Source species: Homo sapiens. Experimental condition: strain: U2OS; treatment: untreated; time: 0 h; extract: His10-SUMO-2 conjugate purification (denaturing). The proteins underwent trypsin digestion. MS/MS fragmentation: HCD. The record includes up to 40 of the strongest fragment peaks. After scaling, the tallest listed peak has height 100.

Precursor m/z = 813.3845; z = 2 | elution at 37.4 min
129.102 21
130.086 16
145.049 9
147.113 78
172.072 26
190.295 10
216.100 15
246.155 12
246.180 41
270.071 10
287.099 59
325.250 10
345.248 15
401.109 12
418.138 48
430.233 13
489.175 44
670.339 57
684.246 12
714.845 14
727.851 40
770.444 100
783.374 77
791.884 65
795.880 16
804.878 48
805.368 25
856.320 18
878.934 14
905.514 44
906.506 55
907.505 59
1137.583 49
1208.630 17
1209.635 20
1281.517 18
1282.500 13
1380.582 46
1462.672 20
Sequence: [+43.0058]-QDMATEHPQAEVVK
Conf.: confident
Mods: carbamylation on the N-terminus; Molecular formula: C67H108N20O25S; Calculated mass: 1624.7515 Da; Source protein: NK-tumor recognition protein (NKTR, P30414); Location: 1164-1177; Protein's organism: Homo sapiens; Measured neutral mass: 1624.754 Da; Stretches of unproven order: T5-E6, P8-E11
Assigned peaks:
- 129.102: y1-H2O
- 130.086: y1-NH3
- 147.113: y1
- 172.072: b1
- 246.180: y2
- 270.071: b2-NH3
- 287.099: b2
- 345.248: y3
- 401.109: b3-NH3
- 418.138: b3
- 489.175: b4
- 670.339: y12++
- 727.851: y13++
- 770.444: y7
- 804.878: precursor-NH3++
- 856.320: b7
- 907.505: y8
- 1137.583: y10
- 1208.630: y11
- 1209.635: y11 iso1
- 1281.517: b11
- 1380.582: b12